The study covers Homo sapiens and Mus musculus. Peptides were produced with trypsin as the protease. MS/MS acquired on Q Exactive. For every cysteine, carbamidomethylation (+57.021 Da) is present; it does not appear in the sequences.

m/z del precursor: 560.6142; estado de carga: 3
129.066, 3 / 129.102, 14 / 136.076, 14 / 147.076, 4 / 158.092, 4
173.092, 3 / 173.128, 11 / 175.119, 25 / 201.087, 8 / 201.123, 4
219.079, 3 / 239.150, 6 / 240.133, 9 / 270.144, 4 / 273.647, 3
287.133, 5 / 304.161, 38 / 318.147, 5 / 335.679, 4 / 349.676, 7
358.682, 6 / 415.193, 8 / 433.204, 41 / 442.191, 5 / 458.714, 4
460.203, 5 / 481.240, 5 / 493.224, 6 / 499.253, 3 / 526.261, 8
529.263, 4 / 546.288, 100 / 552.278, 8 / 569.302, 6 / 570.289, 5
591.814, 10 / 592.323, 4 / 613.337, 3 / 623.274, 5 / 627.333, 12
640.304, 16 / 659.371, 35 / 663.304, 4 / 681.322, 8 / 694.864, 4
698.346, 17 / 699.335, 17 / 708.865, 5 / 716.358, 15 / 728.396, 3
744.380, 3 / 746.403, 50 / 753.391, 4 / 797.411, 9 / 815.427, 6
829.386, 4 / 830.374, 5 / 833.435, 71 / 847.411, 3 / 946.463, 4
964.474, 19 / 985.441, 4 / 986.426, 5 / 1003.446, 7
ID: QKTGTAEMSSILEER - confident, 99%
Modified residues: none | Formula: C68H118N20O27S | Explained intensity: 75% | Backbone bonds with an ion: 8 of 14 | Specificity: one end was not made by the enzyme | Order not shown by the fragments: Q1-E7
Peak annotations:
129.066, 3 [unassigned] / 129.102, 14 [unassigned] / 136.076, 14 [unassigned] / 147.076, 4 [unassigned] / 158.092, 4 [y1-17]
173.092, 3 [TA internal] / 173.128, 11 [SI-28 internal] / 175.119, 25 [y1] / 201.087, 8 [AE internal] / 201.123, 4 [SI internal]
219.079, 3 [MS internal] / 239.150, 6 [b2-18] / 240.133, 9 [b2-17] / 270.144, 4 [unassigned] / 273.647, 3 [y4^2]
287.133, 5 [y2-17] / 304.161, 38 [y2] / 318.147, 5 [unassigned] / 335.679, 4 [unassigned] / 349.676, 7 [b7-18^2]
358.682, 6 [b7^2] / 415.193, 8 [y3-18] / 433.204, 41 [y3] / 442.191, 5 [unassigned] / 458.714, 4 [b9-18^2]
460.203, 5 [unassigned] / 481.240, 5 [unassigned] / 493.224, 6 [unassigned] / 499.253, 3 [b5-17] / 526.261, 8 [unassigned]
529.263, 4 [y4-17] / 546.288, 100 [y4] / 552.278, 8 [unassigned] / 569.302, 6 [b6-18] / 570.289, 5 [b6-17]
591.814, 10 [unassigned] / 592.323, 4 [unassigned] / 613.337, 3 [unassigned] / 623.274, 5 [unassigned] / 627.333, 12 [unassigned]
640.304, 16 [unassigned] / 659.371, 35 [y5] / 663.304, 4 [unassigned] / 681.322, 8 [unassigned] / 694.864, 4 [unassigned]
698.346, 17 [b7-18] / 699.335, 17 [b7-17] / 708.865, 5 [unassigned] / 716.358, 15 [b7] / 728.396, 3 [y6-18]
744.380, 3 [unassigned] / 746.403, 50 [y6] / 753.391, 4 [unassigned] / 797.411, 9 [unassigned] / 815.427, 6 [y7-18]
829.386, 4 [b8-18] / 830.374, 5 [b8-17] / 833.435, 71 [y7] / 847.411, 3 [unassigned] / 946.463, 4 [y8-18]
964.474, 19 [y8] / 985.441, 4 [unassigned] / 986.426, 5 [unassigned] / 1003.446, 7 [b10-18]